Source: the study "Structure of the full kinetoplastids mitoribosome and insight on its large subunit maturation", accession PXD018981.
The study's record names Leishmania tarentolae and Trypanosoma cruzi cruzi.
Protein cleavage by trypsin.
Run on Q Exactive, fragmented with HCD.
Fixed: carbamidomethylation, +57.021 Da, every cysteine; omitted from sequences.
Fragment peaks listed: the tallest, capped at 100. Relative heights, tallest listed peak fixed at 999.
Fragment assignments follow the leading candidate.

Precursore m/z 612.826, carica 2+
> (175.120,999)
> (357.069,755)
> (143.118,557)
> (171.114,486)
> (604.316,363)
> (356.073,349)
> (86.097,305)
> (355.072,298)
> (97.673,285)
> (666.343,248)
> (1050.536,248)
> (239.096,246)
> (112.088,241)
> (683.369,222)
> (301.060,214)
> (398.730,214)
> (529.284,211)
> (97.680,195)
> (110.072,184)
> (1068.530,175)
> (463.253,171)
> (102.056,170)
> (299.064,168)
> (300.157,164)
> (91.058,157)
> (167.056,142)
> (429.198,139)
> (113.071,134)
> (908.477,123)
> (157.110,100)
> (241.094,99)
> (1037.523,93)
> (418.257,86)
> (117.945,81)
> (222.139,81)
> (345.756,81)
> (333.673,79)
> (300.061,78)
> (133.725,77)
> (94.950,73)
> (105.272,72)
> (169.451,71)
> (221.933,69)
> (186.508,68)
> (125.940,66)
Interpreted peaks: [(175.120, "y1 +R"), (418.257, "y3 +SR"), (683.369, "y5 +HQ"), (398.730, "y6^2 +L"), (463.253, "y7^2 +E"), (171.114, "b2 +GL"), (300.157, "b3 +E"), (429.198, "b4 +E"), (1050.536, "b9"), (157.110, "y1-H2O"), (529.284, "y4-NH3"), (666.343, "y5-NH3"), (333.673, "y5-NH3^2"), (908.477, "y7-NH3"), (1037.523, "y8-NH3"), (143.118, "a2"), (604.316, "parent-NH3^2"), (86.097, "immonium L/I"), (102.056, "immonium E"), (110.072, "immonium H"), (112.088, "immonium R-NH3")]
Peptide call: GLEELHQSRR
Estimated confidence: 99%
Next best: none close
Mods: none
Molecular formula: C50H85N19O17
Calculated mass: 1223.6371 Da
Intensity explained: 57%
Cleavages seen: 6 of 9
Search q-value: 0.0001
Measured neutral mass: 1223.637 Da